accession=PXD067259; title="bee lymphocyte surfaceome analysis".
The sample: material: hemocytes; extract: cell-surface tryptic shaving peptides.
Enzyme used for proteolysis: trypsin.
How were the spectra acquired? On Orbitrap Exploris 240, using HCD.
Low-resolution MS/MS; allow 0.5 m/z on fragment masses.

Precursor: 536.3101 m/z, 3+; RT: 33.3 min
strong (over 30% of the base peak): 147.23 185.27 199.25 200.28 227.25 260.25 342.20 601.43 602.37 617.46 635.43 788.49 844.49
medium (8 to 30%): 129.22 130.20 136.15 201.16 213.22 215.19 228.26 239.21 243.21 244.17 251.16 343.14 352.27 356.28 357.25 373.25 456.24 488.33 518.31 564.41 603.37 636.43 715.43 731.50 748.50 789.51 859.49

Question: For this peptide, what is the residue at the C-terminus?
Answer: K (lysine).

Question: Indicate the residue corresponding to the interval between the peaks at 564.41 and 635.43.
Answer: For a gap of 71.02, the match is alanine (A), with residue mass 71.04.

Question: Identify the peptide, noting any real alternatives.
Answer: VLIHTALAGNEDLIK
P(correct): 0.99

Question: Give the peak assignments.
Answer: 129.22 (y1-H2O), 147.23 (y1), 185.27 (a2), 213.22 (b2), 243.21 (y2-NH3), 260.25 (y2), 356.28 (y3-NH3), 373.25 (y3), 488.33 (y4), 564.41 (b5), 617.46 (y5), 635.43 (b6), 636.43 (b6 iso1), 731.50 (y6), 748.50 (b7), 788.49 (y7), 789.51 (y7 iso1), 859.49 (y8)

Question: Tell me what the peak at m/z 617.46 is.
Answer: m/z 617.46 is y5: the last 5 residues (EDLIK), charge 1+.